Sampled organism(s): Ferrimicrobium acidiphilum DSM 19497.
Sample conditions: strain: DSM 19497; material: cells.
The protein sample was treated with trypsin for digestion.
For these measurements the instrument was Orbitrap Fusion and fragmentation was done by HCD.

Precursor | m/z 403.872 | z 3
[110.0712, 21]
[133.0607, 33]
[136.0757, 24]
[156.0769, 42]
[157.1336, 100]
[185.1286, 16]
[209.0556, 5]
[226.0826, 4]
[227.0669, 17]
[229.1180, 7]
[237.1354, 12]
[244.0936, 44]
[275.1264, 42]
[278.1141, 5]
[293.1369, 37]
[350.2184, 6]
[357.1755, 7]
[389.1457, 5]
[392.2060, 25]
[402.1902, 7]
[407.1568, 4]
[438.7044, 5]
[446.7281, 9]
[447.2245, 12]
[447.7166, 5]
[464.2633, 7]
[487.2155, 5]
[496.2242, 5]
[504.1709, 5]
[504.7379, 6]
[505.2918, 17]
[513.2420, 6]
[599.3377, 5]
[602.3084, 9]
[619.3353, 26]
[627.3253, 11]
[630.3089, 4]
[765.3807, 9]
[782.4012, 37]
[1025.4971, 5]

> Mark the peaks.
{"157.1336": "a2", "244.0936": "internal-DQ", "275.1264": "y2-H2O", "156.0769": "y1", "782.4012": "y6", "293.1369": "y2", "619.3353": "y5", "392.2060": "y3", "136.0757": "Imm-Y", "110.0712": "Imm-H", "505.2918": "y4", "185.1286": "b2", "237.1354": "internal-VH", "447.2245": "y7-NH3++", "765.3807": "y6-NH3", "602.3084": "y5-NH3", "464.2633": "internal-NLVH", "229.1180": "internal-ID", "357.1755": "internal-IDQ", "350.2184": "internal-LVH", "504.7379": "y8-NH3++", "513.2420": "y8++", "278.1141": "internal-YN", "1025.4971": "y8", "407.1568": "internal-DQY"}

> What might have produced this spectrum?
AIDQYNLVHH, confident, 99%

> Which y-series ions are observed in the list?
y1, y2, y3, y4, y5, y6 and y8.

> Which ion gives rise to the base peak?
The m/z 157.1336 peak is a2, meaning the first 2 residues (AI), charge 1+, minus CO.

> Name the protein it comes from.
Propanediol diffusion facilitator (pduF, A0A0D8FQ22), residues 113 to 122.